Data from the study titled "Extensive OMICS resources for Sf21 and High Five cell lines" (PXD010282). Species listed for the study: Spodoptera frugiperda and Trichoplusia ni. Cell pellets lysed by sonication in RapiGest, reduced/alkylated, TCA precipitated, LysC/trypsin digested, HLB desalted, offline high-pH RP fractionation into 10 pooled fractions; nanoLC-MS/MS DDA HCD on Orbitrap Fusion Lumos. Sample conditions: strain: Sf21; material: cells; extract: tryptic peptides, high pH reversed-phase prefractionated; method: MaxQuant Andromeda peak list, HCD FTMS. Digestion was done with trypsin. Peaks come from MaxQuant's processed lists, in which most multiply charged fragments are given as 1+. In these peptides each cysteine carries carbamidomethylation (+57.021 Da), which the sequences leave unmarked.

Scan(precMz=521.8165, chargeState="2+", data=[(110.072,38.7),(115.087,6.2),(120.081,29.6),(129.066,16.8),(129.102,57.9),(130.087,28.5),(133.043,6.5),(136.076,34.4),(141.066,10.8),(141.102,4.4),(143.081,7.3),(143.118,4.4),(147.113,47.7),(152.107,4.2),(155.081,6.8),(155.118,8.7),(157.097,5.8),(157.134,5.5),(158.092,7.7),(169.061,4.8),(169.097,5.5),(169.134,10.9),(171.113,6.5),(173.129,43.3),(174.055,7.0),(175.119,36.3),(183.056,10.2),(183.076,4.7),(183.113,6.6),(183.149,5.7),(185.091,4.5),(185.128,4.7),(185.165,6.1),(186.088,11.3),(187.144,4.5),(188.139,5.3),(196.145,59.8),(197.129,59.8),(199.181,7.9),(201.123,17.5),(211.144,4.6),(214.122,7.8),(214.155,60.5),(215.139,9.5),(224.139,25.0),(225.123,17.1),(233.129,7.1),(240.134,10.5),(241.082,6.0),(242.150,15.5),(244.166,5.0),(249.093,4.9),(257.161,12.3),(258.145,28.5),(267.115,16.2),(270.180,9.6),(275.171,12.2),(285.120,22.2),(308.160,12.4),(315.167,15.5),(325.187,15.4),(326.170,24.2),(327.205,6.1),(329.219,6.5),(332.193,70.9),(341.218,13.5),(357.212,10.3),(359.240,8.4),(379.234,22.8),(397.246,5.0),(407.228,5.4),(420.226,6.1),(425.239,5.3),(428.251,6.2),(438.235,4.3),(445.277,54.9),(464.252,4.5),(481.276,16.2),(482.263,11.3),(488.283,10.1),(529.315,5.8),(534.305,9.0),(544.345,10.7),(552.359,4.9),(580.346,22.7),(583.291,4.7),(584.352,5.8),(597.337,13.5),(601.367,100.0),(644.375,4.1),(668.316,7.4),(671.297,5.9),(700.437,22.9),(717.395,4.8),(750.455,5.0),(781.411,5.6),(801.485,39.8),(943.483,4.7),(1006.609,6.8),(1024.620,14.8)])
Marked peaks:
* 147.113 = y1 +K
* 275.171 = y2 +Q
* 332.193 = y3 +G
* 445.277 = y4 +I
* 544.345 = y5 +V
* 601.367 = y6 +G
* 700.437 = y7 +V
* 801.485 = y8 +T
* 242.150 = b2 +QL
* 129.102 = y1-H2O
* 130.087 = y1-NH3
* 257.161 = y2-H2O
* 258.145 = y2-NH3
* 315.167 = y3-NH3
* 428.251 = y4-NH3
* 224.139 = b2-H2O
* 225.123 = b2-NH3
* 325.187 = b3-H2O
* 326.170 = b3-NH3
* 425.239 = b4-NH3
* 481.276 = b5-H2O
* 482.263 = b5-NH3
* 580.346 = b6-H2O
* 750.455 = b8-H2O
* 214.155 = a2
* 143.118 = IG-CO internal
* 157.097 = VG internal
* 158.092 = GQ-CO internal
* 171.113 = IG internal
* 173.129 = TV-CO internal
* 183.113 = TV-H2O internal
* 186.088 = GQ internal
* 187.144 = LT-CO internal
* 197.129 = LT-H2O internal
* 201.123 = TV internal
* 215.139 = LT internal
* 270.180 = GVI internal
* 327.205 = GVIG internal
* 357.212 = TVGV internal
Putative peptide: QLTVGVIGQK - 99%
Elemental formula: C46H83N13O14; Theoretical neutral mass: 1041.6182 Da; Precursor error: +0.2 ppm; Backbone bonds with an ion: 8 of 9; Precursor neutral mass: 1041.618 Da; Residues whose order the peaks leave open: Q1-L2